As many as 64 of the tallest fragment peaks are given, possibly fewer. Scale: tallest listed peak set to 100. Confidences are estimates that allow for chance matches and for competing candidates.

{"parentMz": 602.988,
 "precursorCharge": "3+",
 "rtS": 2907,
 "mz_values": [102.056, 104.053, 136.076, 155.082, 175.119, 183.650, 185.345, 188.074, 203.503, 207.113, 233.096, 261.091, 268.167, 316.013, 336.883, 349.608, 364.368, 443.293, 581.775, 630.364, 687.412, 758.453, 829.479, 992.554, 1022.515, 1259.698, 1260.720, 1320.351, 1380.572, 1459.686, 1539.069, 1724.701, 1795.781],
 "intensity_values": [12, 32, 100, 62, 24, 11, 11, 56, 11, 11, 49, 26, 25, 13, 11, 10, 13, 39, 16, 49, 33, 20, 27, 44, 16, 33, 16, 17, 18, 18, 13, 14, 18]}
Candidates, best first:
- METSVPGIYAAGDVIRK (0.90)
Modifications: none
Elemental formula: C79H131N21O25S
Theoretical neutral mass: 1805.9346 Da
Matched intensity: 59%
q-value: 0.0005
Precursor neutral mass: 1805.942 Da
Residues whose order the peaks leave open: M1-E2, T3-V5, P6-I8, G12-K17
Ion assignments:
y6: 687.412
y7: 758.453
y8: 829.479
y9: 992.554
y12: 1259.698
y12++: 630.364
b2: 261.091
a2: 233.096
internal PG: 155.082
internal PGI: 268.167
E immonium: 102.056
M immonium: 104.053
Y immonium: 136.076

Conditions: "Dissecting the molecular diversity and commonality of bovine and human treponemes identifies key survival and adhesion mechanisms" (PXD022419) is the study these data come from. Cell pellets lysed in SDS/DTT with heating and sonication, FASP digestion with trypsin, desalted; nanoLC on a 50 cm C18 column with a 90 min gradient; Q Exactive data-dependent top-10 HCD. Recorded for this sample: material: cell pellet. Digested with trypsin. Mass spectrometer: Q Exactive.